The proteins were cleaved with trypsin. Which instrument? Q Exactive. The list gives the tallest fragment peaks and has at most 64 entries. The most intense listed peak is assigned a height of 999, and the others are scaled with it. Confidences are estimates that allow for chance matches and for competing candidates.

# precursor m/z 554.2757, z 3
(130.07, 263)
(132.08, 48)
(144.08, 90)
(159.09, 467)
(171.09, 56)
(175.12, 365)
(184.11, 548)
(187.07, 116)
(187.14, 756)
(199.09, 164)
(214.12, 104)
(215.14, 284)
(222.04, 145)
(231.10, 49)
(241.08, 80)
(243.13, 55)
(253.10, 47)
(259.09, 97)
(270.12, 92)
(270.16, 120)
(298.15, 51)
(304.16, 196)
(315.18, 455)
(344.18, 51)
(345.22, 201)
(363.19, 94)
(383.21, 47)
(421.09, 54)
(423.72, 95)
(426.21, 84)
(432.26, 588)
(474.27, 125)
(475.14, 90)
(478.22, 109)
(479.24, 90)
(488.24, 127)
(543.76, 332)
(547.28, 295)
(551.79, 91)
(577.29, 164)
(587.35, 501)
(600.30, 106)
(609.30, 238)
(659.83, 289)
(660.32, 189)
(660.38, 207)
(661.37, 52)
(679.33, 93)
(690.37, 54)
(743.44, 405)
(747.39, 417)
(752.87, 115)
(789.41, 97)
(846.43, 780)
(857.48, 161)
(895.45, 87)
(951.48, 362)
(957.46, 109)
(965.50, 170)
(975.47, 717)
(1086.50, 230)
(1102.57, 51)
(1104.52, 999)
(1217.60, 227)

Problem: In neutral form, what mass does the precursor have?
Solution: Take the m/z, subtract 1.00728, multiply what remains by 3, and you get 1659.805 Da.

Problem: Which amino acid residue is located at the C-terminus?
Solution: Residue: arginine (R).

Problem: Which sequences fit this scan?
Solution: [Carbamidomethyl]-VWTIEEGELDKER
Confidence in the match: highly likely

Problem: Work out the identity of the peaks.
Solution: 1104.52 (y9), 846.43 (y7), 187.14 (int TI-CO), 975.47 (y8), 432.26 (y3), 159.09 (imm. W), 315.18 (a2), 175.12 (y1), 543.76 (y9-H2O(2+)), 547.28 (y4), 659.83 (y11(2+)), 215.14 (int TI), 609.30 (y10(2+)), 1086.50 (y9-H2O), 1217.60 (y10), 304.16 (y2), 488.24 (y8(2+)), 187.07 (int EG), 752.87 (y12(2+)), 957.46 (y8-H2O), 600.30 (y10-H2O(2+)), 789.41 (y6), 259.09 (int EE), 423.72 (y7(2+)), 679.33 (b11(2+)), 479.24 (y8-H2O(2+)), 426.21 (b3-H2O), 241.08 (int EE-H2O), 243.13 (int IE), 344.18 (int TIE), 231.10 (int EE-CO)

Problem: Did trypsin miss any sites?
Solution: Yes: after K11 (1 in all).

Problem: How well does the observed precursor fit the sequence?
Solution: With a calculated m/z of 554.2774, the error comes to -3.1 ppm.